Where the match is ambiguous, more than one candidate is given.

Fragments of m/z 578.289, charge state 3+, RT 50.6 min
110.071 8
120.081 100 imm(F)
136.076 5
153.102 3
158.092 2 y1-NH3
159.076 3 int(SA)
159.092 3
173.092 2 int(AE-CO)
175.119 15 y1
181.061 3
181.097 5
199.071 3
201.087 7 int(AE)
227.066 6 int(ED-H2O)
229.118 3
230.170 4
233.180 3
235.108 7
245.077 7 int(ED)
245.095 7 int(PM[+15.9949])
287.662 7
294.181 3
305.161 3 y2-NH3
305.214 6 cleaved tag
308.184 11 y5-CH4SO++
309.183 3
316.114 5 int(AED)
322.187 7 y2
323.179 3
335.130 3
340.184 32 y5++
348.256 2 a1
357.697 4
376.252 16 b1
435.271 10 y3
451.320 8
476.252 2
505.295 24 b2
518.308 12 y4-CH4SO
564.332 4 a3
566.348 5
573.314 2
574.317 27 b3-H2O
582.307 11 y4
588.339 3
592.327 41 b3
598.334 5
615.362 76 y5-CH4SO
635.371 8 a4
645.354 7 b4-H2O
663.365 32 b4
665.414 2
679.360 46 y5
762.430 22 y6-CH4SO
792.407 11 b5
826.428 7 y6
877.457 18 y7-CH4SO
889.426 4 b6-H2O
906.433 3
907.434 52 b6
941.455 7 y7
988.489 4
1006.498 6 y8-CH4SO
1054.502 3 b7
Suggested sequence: [+304.2071]-AESAEDFPM[+15.9949]LFR
How sure: 99%
Molecular formula: C71[13C]7H118N16[15N]2O24S
Theoretical neutral mass: 1731.8463 Da
Bond coverage: 11 of 11
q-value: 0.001
From protein: Acetyl-CoA carboxylase 2 (Acacb, E9Q4Z2)
Location: 457-468
Order not fixed by the main ion series: none

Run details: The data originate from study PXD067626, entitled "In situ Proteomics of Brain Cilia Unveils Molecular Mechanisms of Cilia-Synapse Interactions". Sampled organism(s): Mus musculus. Recorded for this sample: extract: streptavidin-enriched biotinylated proteins; fraction: fraction 5. The protease used was trypsin. Dissociation method: HCD.